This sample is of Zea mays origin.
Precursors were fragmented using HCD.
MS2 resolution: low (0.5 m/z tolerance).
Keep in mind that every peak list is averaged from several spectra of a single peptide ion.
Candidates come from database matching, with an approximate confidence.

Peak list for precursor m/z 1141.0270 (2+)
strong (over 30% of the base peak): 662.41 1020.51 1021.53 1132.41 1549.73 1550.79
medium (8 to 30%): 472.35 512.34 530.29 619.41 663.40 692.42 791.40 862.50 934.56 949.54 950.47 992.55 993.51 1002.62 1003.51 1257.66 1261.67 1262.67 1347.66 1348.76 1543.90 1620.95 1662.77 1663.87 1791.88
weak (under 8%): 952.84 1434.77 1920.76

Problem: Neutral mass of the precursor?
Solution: It comes to 2280.039 Da, via (m/z − 1.00728) × 2.

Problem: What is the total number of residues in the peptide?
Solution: Number of residues: 21.

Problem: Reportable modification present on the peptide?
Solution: No, none to report.

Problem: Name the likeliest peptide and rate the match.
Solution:
* RGDFADEASAPTESDIEETLK (secure, 99%)

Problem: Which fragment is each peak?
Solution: 1020.51 (b10) | 662.41 (b6) | 1132.41 (precursor-H2O++) | 1021.53 (b10 13C) | 1549.73 (b15) | 1550.79 (b15 13C) | 1261.67 (y11) | 530.29 (b5-NH3) | 949.54 (b9) | 992.55 (a10) | 791.40 (b7) | 1347.66 (b13) | 1002.62 (b10-H2O or b19-H2O++) | 619.41 (y5) | 862.50 (b8) | 934.56 (y8) | 663.40 (b6 13C) | 1348.76 (b13 13C) | 1262.67 (y11 13C) | 950.47 (b9 13C) | 1663.87 (b16 13C) | 1791.88 (b17) | 472.35 (y4-H2O) | 1662.77 (b16) | 1434.77 (b14) | 1920.76 (b18)

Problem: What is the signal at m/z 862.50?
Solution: The ion at m/z 862.50 is b8, corresponding to the first 8 residues (RGDFADEA), charge 1+.

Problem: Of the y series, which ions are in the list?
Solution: y5, y8 and y11.

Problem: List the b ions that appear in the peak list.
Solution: b6, b7, b8, b9, b10, b13, b14, b15, b16, b17 and b18.